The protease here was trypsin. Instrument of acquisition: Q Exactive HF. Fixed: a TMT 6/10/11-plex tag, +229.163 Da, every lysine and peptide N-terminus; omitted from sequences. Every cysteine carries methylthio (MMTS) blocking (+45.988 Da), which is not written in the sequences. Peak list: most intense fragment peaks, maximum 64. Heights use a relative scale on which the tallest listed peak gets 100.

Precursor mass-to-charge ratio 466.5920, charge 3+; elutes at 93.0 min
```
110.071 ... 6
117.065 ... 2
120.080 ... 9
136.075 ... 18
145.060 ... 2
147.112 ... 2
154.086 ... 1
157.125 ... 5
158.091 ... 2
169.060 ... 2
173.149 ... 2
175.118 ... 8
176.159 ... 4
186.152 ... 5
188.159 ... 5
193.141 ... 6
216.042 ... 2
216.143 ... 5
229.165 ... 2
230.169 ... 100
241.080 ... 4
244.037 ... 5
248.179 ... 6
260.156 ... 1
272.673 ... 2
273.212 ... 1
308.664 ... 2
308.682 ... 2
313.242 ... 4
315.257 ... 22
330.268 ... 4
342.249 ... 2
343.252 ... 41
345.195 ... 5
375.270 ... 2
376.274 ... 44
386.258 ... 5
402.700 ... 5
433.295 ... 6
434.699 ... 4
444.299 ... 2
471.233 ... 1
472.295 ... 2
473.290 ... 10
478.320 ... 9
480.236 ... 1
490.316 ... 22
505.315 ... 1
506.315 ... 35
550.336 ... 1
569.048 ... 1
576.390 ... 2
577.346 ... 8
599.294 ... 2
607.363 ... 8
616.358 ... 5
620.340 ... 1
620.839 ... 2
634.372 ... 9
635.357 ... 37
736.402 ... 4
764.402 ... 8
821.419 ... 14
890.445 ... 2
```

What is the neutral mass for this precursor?
Mass (neutral) 1396.754 Da, computed as (m/z − 1.00728) × 3.

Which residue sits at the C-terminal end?
Lysine [K].

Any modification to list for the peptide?
Nope.

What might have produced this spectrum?
LYEEGSNK
Chance of being right: 0.99

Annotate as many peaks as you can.
376.27  y1
490.32  y2
577.35  y3
634.37  y4
343.25  b1
506.32  b2
635.36  b3
764.40  b4
821.42  b5
473.29  y2-NH3
616.36  y4-H2O
308.68  y4-H2O 2+
890.45  b6-H2O
315.26  a1
478.32  a2
607.36  a3
736.40  a4
117.07  int(GS-CO)
145.06  int(GS)
136.08  imm. Y
230.17  intact tag

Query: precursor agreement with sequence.
-4.4 ppm, based on a calculated m/z of 466.5941.